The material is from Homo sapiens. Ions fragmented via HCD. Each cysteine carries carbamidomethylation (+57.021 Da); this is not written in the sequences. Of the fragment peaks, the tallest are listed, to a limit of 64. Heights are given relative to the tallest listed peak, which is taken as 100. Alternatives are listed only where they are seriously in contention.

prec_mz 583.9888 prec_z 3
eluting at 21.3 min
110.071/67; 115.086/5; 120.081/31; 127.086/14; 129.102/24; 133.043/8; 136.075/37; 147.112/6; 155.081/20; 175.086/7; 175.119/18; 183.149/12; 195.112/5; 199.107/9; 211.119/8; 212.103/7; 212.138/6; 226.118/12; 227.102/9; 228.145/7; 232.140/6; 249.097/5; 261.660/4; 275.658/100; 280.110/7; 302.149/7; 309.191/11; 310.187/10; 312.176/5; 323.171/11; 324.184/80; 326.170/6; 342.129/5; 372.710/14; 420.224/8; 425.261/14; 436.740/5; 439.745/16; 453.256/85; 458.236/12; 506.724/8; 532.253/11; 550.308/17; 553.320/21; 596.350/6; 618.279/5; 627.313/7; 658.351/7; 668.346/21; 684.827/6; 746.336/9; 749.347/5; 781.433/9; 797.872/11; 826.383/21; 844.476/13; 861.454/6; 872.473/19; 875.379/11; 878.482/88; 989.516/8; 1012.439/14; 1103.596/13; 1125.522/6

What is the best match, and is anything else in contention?
ARPGAPPPQPLDLQHR (99%)

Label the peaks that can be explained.
y1 175.119
y2 312.176
y4 553.320
y5 668.346
y6 781.433
y7 878.482
y7++ 439.745
y9 1103.596
b2 228.145
b5 453.256
b6 550.308
b6++ 275.658
b7++ 324.184
b8++ 372.710
b9 872.473
b9++ 436.740
y7-NH3 861.454
y8-NH3 989.516
b2-NH3 211.119
a5 425.261
a9 844.476
int PG-CO 127.086
int PG 155.081
int PP 195.112
int PQ 226.118
int PPQ 323.171
int PLD 326.170
int PPPQ 420.224
immonium H 110.071

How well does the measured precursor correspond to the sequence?
The theoretical value, m/z 583.9884, yields a relative error of +0.6 ppm.

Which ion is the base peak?
m/z 275.658 is identified as b6++, representing the first 6 residues (ARPGAP), charge 2+.

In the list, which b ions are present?
b2, b5, b6, b7, b8 and b9.

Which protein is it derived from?
Basement membrane-specific heparan sulfate proteoglycan core protein (HSPG2, P98160), residues 4364 to 4379.